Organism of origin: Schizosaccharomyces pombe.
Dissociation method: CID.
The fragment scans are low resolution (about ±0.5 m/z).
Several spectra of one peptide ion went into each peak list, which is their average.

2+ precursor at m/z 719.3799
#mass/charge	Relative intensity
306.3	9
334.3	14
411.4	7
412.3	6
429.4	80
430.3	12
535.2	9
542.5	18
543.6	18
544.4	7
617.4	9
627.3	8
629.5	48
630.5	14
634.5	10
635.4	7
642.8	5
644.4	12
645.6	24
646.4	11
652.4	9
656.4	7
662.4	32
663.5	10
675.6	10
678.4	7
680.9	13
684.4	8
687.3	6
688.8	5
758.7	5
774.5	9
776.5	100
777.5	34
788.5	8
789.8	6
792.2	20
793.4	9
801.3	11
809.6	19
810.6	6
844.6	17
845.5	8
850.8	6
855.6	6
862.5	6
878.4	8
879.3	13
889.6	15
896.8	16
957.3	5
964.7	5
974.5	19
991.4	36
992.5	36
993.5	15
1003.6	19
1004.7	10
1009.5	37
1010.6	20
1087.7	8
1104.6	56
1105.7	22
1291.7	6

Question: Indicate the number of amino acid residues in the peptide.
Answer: It has 12 residues.

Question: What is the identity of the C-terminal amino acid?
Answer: Lysine, i.e. K.

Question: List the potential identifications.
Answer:
1) FWTNLFSLPANK (99%)

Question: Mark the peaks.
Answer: 776.5 y7+, 429.4 y4+, 1104.6 y10+, 629.5 y6+, 1009.5 b8+, 992.5 b8-NH3+, 777.5 y7+ isotope, 662.4 b5+, 1105.7 y10+ isotope, 1010.6 b8+ isotope, 1003.6 y9+, 809.6 b6+, 542.5 y5+, 993.5 b8-NH3+ isotope, 889.6 y8+, 630.5 y6+ isotope, 334.3 b2+, 430.3 y4+ isotope, 644.4 b5-H2O+, 663.5 b5+ isotope, 634.5 a5+, 1004.7 y9+ isotope, 306.3 a2+, 878.4 b7-H2O+, 1087.7 y10-NH3+, 411.4 y4-H2O+, 810.6 b6+ isotope, 1291.7 b11+, 758.7 y7-H2O+

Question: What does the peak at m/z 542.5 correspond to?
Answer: Ion y5+ is the peak at m/z 542.5: the last 5 residues (LPANK), charge 1+.

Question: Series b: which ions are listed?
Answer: b2, b5, b6, b8 and b11.

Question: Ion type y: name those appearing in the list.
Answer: y4, y5, y6, y7, y8, y9 and y10.

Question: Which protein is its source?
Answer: tRNA (32-2'-O)-methyltransferase regulator trm732 (trm732, O60081), residues 104 to 115.